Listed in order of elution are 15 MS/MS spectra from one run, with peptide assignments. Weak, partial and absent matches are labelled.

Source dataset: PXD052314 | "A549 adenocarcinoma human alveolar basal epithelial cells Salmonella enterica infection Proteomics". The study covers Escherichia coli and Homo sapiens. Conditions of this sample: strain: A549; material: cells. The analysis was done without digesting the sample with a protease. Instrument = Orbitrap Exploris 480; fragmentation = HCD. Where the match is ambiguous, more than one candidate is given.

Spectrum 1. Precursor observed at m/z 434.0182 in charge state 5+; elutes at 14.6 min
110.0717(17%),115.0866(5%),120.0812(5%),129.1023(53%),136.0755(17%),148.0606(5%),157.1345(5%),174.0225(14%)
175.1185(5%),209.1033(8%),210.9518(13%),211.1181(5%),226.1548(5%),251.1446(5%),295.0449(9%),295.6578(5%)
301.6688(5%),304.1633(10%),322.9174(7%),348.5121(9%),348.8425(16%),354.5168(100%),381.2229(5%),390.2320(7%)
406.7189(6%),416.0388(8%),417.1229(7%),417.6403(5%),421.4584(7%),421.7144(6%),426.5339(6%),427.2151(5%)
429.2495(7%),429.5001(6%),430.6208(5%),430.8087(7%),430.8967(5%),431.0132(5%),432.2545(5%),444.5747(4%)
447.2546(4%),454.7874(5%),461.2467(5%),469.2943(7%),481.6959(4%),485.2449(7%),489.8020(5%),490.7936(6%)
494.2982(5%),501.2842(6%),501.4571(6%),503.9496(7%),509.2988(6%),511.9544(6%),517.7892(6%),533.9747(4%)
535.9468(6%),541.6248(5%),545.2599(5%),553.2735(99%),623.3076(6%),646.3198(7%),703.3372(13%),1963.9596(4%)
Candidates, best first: no confident match

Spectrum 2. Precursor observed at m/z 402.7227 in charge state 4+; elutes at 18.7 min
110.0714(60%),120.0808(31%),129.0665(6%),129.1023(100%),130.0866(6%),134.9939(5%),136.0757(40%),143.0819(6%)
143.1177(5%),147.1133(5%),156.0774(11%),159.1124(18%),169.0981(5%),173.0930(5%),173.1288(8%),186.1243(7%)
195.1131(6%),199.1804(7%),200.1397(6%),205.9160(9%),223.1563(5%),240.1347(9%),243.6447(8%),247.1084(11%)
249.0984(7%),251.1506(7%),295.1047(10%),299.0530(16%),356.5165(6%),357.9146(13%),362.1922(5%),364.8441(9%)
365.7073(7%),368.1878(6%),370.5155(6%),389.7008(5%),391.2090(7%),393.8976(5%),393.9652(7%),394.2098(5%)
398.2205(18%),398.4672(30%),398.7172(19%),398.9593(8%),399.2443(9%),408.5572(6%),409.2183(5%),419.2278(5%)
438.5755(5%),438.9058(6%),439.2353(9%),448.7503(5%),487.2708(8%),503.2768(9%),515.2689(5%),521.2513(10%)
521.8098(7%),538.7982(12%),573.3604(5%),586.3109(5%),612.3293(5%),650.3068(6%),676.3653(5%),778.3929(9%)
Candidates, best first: {"QKGAFAKVKESQRM": "very high"}
Formula: C69H118N22O20S
Precursor mass error: +0.2 ppm
Bond coverage: 7 of 13
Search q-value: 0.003
Taxon: Homo sapiens
Ion assignments:
ion	m/z
b(2)-H2O(2+)	120.0808
parent-NH3(4+)	398.4672
parent-NH3(4+) isotope	398.7172
parent-H2O(4+)	398.2205
y(9)(2+)	538.7982
y(4)	521.2513
y(6)	778.3929
y(8)(2+)	503.2768
b(2)-NH3	240.1347
y(7)(2+)	439.2353
y(10)(3+)	408.5572
b(4)-NH3	368.1878
y(6)(2+)	389.7008
y(12)(2+)	676.3653
b(5)-NH3	515.2689
y(10)(2+)	612.3293

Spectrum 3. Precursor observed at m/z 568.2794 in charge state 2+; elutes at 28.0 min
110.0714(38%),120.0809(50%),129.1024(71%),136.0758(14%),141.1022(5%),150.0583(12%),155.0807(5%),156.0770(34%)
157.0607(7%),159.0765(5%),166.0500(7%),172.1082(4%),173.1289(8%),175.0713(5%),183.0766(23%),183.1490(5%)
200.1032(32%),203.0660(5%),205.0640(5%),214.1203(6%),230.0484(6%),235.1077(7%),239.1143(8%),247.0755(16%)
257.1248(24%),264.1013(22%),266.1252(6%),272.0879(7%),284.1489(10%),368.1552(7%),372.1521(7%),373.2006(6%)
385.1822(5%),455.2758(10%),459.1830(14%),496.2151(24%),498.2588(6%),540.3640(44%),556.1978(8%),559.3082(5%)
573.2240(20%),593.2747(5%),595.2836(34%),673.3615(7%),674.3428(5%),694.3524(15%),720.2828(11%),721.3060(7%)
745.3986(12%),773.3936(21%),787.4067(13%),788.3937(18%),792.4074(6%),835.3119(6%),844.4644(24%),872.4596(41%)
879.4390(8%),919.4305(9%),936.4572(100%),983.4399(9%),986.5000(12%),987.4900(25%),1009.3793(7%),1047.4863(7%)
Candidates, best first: unassigned
Some peaks fit a peptide that may have been co-isolated: TEHQVVSSDFNSDTH, charge 3, m/z 568.25; its peaks: y(1) 156.0770, y(2) 257.1248, b(3) 368.1552, y(3) 372.1521, y(4) 459.1830, b(4) 496.2151, y(5) 573.2240, b(5) 595.2836, b(6) 694.3524, b(9) 983.4399, y(9) 1009.3793

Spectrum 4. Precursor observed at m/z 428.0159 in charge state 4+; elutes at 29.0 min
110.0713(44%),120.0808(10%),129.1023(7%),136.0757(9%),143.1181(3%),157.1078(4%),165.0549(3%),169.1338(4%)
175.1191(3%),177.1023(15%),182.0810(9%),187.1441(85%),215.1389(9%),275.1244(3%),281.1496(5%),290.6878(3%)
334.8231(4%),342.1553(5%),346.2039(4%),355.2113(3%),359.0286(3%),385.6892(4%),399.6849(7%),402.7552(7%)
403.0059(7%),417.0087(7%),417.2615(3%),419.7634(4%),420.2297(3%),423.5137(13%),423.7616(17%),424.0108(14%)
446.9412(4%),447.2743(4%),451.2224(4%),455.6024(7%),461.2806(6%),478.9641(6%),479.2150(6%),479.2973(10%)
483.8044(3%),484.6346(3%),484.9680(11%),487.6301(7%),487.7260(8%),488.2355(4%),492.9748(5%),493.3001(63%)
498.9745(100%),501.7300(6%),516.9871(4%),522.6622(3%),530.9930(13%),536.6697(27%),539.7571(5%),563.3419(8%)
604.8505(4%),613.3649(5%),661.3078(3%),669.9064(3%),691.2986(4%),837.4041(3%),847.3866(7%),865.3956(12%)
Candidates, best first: {"TIIRQNQALRLRAR": "moderate"}
Ion assignments:
ion	m/z
y(12)(3+)	498.9745
a(2)	187.1441
y(13)(3+)	536.6697
parent-NH3(4+)	423.7616
parent-NH3(4+) isotope	424.0108
parent-H2O(4+)	423.5137
b(2)	215.1389
y(13)(4+)	402.7552
y(13)(4+) isotope	403.0059
y(11)(3+)	461.2806
y(10)(2+)	613.3649
y(1)-H2O	157.1078
y(10)-NH3(2+)	604.8505
y(8)-NH3(2+)	483.8044
y(1)	175.1191

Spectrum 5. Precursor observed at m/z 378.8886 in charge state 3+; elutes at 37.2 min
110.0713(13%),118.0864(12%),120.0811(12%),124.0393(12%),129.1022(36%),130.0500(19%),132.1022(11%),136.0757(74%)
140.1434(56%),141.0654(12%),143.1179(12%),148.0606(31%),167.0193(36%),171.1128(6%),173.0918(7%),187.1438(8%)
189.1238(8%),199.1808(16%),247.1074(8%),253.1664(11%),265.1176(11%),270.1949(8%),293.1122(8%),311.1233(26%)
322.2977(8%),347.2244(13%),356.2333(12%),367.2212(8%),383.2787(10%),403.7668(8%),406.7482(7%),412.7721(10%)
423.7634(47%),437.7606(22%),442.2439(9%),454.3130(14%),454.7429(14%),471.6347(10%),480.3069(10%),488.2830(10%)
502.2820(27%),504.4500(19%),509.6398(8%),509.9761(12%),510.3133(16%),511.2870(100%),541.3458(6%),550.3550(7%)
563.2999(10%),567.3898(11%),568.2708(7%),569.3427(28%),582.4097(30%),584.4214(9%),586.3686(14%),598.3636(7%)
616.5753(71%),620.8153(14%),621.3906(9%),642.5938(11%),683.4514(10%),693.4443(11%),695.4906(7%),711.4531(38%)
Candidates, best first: {"LLRLAKEYE": "high"}
Formula: C52H87N13O15
Precursor mass error: -0.4 ppm
Bond coverage: 7 of 8
Ion assignments:
ion	m/z
y(8)(2+)	511.2870
imm(Y)	136.0757
y(1)	148.0606
y(8)-H2O(2+)	502.2820
y(2)	311.1233
y(1)-H2O	130.0500
a(2)	199.1808
y(7)(2+)	454.7429
int(LRLA)	454.3130
b(5)	567.3898
b(7)(2+)	412.7721
b(3)	383.2787
b(7)-H2O(2+)	403.7668
y(2)-H2O	293.1122
y(4)	568.2708
b(6)	695.4906

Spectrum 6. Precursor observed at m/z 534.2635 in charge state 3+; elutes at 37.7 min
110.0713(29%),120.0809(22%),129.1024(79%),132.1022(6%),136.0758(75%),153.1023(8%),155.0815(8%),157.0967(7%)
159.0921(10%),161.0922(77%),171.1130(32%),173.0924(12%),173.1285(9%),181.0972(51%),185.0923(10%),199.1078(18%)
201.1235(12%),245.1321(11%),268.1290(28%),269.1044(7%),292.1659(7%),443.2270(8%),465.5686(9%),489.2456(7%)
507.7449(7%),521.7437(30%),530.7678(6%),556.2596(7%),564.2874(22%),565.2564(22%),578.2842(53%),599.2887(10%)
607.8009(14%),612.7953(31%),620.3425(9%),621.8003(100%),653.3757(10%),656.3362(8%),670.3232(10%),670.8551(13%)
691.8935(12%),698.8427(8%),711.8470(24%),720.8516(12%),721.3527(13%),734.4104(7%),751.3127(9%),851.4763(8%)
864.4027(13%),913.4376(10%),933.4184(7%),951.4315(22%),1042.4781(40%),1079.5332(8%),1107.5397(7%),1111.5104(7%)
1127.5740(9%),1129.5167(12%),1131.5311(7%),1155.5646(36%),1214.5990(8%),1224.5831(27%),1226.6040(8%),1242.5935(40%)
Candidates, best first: {"YKMRNGYELSPTAA": "high"}
Formula: C70H109N19O22S
Precursor mass error: -1.8 ppm
Bond coverage: 7 of 13
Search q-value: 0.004
Taxon: Homo sapiens
Ion assignments:
ion	m/z
b(10)(2+)	621.8003
y(2)	161.0922
imm(Y)	136.0758
b(9)(2+)	578.2842
int(PT-H2O)	181.0972
b(10)	1242.5935
b(8)	1042.4781
b(9)	1155.5646
int(PT-CO)	171.1130
b(10)-H2O(2+)	612.7953
b(8)(2+)	521.7437
b(10)-H2O	1224.5831
b(12)-H2O(2+)	711.8470
int(PT)	199.1078
b(12)(2+) isotope	721.3527
int(LS)	201.1235
int(TA)	173.0924
b(12)(2+)	720.8516
b(7)	913.4376
int(SP)	185.0923
b(11)(2+)	670.3232
a(9)	1127.5740
int(LS-CO)	173.1285
int(TA-H2O)	155.0815
a(10)	1214.5990
int(SP-CO)	157.0967
b(2)	292.1659

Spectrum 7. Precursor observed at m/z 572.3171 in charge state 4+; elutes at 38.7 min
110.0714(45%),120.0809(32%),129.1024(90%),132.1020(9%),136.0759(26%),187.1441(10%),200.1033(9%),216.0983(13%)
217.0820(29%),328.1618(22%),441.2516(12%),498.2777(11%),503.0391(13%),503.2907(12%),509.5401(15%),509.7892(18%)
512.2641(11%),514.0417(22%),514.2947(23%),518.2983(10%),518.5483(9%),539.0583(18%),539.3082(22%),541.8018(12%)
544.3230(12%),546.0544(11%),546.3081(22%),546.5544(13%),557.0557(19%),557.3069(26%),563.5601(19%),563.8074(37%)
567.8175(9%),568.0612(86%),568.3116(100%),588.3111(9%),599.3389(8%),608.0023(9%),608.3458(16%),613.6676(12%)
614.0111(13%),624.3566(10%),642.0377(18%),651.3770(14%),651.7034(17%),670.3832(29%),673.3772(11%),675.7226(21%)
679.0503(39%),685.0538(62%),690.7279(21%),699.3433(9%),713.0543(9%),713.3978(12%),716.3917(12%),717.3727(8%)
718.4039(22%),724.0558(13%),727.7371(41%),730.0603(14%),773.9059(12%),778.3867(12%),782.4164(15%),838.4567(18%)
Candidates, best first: unidentified

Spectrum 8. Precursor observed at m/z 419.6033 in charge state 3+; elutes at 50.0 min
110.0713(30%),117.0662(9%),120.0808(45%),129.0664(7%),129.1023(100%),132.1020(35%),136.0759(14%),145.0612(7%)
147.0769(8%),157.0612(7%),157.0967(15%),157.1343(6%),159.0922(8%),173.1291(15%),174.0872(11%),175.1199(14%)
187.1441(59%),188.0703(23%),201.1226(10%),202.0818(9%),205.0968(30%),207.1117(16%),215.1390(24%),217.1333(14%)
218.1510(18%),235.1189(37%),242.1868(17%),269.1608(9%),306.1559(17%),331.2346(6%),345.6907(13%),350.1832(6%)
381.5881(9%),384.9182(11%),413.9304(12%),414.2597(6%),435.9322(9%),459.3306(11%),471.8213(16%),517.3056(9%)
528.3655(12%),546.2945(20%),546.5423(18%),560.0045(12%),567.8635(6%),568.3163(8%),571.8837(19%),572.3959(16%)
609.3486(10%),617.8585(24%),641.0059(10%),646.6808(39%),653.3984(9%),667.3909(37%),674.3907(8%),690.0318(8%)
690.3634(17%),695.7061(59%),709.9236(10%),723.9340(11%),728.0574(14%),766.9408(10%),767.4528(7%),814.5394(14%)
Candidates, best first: {"NSLKELLKIKA": "high"}
Formula: C57H105N15O16
Precursor mass error: +1.3 ppm
Bond coverage: 7 of 10
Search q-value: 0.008
Taxon: Homo sapiens
Ion assignments:
ion	m/z
y(10)(2+)	571.8837
y(2)	218.1510
y(8)(2+)	471.8213
y(7)	814.5394
y(9)(2+)	528.3655
parent-NH3(3+)	413.9304
y(4)	459.3306
a(2)	174.0872
y(2)-NH3	201.1226
b(2)	202.0818
y(10)(3+)	381.5881
y(3)	331.2346

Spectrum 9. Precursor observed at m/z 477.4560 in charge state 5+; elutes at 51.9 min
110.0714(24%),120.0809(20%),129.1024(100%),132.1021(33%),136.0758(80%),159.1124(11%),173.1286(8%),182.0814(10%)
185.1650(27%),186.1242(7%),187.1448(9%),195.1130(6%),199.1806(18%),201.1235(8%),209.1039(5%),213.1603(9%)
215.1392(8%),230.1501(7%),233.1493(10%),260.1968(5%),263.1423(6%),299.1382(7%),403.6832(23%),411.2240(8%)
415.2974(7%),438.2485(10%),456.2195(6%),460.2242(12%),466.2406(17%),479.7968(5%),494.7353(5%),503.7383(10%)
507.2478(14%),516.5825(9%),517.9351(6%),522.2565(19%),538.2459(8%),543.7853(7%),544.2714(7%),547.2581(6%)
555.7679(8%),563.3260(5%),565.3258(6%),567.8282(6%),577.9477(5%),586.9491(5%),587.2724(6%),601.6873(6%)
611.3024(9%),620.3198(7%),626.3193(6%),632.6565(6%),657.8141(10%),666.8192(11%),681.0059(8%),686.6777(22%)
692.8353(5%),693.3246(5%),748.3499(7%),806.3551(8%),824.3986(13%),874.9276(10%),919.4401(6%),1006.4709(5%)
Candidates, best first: no reliable match

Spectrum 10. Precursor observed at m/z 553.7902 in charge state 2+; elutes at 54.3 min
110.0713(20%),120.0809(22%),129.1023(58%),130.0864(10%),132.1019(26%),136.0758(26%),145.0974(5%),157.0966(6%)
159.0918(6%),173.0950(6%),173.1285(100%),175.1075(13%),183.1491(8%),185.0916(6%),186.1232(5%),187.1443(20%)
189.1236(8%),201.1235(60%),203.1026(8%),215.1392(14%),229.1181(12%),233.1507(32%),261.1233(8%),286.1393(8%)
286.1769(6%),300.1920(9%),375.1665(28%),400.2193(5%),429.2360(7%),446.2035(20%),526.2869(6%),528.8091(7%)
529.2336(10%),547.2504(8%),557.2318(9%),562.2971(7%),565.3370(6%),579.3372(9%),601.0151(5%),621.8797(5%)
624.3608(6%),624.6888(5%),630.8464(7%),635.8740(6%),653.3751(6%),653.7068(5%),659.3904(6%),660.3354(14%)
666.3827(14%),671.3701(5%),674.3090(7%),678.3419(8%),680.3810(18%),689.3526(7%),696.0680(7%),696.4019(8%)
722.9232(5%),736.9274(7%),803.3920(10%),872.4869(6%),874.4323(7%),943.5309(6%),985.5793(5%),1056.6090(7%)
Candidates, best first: unknown

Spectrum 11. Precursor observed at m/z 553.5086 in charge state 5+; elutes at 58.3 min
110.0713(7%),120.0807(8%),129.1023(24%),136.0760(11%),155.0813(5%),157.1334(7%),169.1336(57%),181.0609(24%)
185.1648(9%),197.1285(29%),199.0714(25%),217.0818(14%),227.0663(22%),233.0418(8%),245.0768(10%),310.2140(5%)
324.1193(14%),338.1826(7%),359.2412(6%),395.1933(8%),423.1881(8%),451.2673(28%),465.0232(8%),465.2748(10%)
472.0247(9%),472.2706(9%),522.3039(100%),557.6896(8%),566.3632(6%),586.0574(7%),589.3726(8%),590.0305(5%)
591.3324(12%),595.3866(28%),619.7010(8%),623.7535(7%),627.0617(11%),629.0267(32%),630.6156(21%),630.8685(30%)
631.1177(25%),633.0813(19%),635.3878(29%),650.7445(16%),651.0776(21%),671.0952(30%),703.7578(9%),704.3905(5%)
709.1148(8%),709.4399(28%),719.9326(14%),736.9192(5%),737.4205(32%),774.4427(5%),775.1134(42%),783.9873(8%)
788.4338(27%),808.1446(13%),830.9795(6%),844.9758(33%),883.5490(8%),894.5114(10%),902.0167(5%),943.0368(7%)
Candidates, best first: no reliable match

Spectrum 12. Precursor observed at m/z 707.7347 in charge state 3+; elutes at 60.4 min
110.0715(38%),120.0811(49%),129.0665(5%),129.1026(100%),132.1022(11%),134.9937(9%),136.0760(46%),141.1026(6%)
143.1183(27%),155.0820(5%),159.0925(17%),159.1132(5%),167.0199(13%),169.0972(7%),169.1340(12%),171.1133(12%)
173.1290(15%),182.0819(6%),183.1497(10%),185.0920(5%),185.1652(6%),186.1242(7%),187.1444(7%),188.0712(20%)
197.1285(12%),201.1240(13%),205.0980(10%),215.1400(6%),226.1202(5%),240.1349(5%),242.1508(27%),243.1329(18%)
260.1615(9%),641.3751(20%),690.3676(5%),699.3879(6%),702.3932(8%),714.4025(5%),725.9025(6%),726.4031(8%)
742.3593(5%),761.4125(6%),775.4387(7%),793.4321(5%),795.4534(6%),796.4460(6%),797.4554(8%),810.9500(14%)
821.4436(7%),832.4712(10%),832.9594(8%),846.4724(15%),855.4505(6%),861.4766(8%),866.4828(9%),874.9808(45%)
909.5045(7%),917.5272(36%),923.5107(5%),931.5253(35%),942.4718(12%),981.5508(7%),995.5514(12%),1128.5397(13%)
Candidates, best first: {"SRVLANPGNSQVARVAAGLQI": "very high"}
Formula: C90H157N31O28
Precursor mass error: +0.4 ppm
Bond coverage: 10 of 20
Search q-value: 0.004
Taxon: Homo sapiens
Ion assignments:
ion	m/z
b(18)(2+)	874.9808
b(19)(2+)	931.5253
y(2)-H2O	242.1508
b(6)	641.3751
y(2)-NH3	243.1329
b(17)(2+)	846.4724
b(16)(2+)	810.9500
b(20)(2+)	995.5514
y(1)	132.1022
y(2)	260.1615
b(18)-NH3(2+)	866.4828
b(14)(2+) isotope	726.4031
b(9)	909.5045
b(15)(2+)	775.4387
b(14)(2+)	725.9025
b(8)	795.4534

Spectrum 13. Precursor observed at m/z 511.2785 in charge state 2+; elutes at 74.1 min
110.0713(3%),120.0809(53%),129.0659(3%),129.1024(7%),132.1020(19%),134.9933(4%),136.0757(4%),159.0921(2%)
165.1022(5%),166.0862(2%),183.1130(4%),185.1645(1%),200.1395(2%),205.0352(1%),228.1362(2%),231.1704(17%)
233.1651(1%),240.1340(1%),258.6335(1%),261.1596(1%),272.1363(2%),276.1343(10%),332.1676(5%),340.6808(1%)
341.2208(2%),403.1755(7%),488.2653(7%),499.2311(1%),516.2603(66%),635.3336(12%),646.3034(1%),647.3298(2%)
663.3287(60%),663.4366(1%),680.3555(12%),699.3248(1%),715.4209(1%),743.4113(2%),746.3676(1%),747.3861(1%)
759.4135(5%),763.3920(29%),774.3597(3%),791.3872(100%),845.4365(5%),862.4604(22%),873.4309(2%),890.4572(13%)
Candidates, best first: {"RDMLFQVL": "high"}
Formula: C46H76N12O12S
Precursor mass error: -0.2 ppm
Bond coverage: 6 of 7
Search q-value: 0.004
Taxon: Homo sapiens
Ion assignments:
ion	m/z
b(6)	791.3872
b(4)	516.2603
b(5)	663.3287
imm(F)	120.0809
a(6)	763.3920
a(7)	862.4604
y(1)	132.1020
y(2)	231.1704
b(7)	890.4572
a(5)	635.3336
int(FQ)	276.1343
b(3)	403.1755
a(4)	488.2653
b(5)(2+)	332.1676
b(6)-NH3	774.3597
y(3)-H2O	341.2208
b(7)-NH3	873.4309
b(2)	272.1363
int(QV-CO)	200.1395
int(QV)	228.1362
int(LF)	261.1596
int(LF-CO)	233.1651
b(4)-NH3	499.2311
b(5)-NH3	646.3034
b(4)(2+)	258.6335

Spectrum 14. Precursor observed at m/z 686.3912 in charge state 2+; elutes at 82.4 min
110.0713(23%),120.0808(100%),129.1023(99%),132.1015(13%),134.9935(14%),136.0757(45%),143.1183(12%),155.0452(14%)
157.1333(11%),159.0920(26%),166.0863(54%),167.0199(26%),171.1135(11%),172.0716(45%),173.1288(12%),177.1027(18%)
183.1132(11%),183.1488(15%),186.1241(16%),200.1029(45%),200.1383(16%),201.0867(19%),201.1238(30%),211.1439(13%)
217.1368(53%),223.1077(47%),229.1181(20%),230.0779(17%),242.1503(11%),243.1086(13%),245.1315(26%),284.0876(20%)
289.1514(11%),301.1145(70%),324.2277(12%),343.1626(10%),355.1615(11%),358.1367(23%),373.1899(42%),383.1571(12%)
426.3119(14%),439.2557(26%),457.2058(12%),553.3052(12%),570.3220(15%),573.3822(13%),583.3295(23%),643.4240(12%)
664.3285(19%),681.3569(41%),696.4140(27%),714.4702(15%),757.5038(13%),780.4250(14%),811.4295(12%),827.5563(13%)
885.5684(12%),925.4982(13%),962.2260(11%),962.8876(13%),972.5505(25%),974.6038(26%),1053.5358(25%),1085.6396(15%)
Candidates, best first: no reliable match

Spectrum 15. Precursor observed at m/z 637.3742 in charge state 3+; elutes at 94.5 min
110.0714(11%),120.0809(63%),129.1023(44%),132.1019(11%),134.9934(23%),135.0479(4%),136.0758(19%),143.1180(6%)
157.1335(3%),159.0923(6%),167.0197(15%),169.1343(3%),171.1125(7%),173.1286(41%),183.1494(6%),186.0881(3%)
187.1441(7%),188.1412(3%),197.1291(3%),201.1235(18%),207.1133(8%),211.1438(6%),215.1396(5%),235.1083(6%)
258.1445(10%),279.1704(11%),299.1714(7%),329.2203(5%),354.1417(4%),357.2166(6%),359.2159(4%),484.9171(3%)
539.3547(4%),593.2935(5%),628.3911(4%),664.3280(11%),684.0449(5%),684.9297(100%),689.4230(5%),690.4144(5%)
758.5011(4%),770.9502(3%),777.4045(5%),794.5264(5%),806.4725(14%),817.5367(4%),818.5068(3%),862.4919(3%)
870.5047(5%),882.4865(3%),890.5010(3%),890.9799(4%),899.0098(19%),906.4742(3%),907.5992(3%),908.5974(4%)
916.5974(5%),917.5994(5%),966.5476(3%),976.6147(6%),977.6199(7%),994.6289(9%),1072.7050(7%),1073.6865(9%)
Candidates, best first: {"LGQAGDPRFPLPRFILL": "high"}
Formula: C91H144N24O21
Precursor mass error: +3.7 ppm
Bond coverage: 7 of 16
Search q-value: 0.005
Taxon: Homo sapiens
Ion assignments:
ion	m/z
y(11)(2+)	684.9297
imm(F)	120.0809
y(16)(2+)	899.0098
y(14)(2+)	806.4725
y(1)	132.1019
b(3)	299.1714
b(2)	171.1125
a(2)	143.1180
y(15)(2+)	870.5047
b(8)-H2O	777.4045
y(6)	758.5011
y(16)-NH3(2+)	890.5010
y(13)(2+)	770.9502